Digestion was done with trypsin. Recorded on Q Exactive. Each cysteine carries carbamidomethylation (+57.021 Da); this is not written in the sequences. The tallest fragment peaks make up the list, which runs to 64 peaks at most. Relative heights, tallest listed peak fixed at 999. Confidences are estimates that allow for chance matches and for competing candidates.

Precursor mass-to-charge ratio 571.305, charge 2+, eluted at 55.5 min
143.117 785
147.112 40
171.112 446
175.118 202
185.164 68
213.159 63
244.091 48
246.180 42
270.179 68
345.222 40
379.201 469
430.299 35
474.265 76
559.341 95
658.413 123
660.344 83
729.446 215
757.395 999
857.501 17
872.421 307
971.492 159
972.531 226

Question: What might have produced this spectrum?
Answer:
- GIVDPWEAVR (confidence 0.99)

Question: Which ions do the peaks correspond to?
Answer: 143.117 = a2+, 171.112 = b2+, 175.118 = y1+, 185.164 = int. IV-CO, 213.159 = int. IV, 270.179 = b3+, 345.222 = y3+, 379.201 = y6++, 474.265 = y4+, 660.344 = y5+, 757.395 = y6+, 872.421 = y7+, 971.492 = y8+

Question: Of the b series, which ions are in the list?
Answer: b2 and b3.